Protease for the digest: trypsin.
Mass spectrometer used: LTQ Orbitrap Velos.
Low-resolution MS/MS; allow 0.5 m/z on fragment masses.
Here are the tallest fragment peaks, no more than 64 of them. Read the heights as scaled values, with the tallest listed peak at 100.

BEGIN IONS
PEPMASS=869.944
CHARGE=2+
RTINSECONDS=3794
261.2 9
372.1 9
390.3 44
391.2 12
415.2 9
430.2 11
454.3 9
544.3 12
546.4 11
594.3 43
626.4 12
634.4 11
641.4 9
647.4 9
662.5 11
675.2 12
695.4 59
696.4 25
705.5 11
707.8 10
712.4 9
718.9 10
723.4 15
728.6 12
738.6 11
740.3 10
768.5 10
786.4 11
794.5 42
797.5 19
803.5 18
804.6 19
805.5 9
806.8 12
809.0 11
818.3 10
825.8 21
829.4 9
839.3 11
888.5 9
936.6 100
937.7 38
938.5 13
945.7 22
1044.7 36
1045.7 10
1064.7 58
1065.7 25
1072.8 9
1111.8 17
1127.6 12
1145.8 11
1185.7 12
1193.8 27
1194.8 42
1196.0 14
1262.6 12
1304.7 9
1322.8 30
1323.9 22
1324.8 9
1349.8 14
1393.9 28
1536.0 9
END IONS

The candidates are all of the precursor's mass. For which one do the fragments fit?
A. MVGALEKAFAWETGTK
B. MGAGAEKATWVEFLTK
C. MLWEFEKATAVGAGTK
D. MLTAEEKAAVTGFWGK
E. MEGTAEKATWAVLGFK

Option: D; peptide: MLTAEEKAAVTGFWGK. Compare the matched b and y ions: 2 for A, 3 for B, 2 for C, 19 for D and 6 for E.

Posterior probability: 0.99
Peak annotations:
390.3 → y3
391.2 → y3 13C
546.4 → b5
594.3 → y5
647.4 → a6
695.4 → y6
696.4 → y6 13C
768.5 → b14++
786.4 → b7-NH3
794.5 → y7
803.5 → b7
804.6 → y15++
936.6 → y9
937.7 → y9 13C
1044.7 → b10
1045.7 → b10 13C
1064.7 → y10
1065.7 → y10 13C
1127.6 → b11-H2O
1145.8 → b11
1185.7 → b12-NH3
1193.8 → y11
1322.8 → y12
1323.9 → y12 13C
1349.8 → b13
1393.9 → y13
1536.0 → b14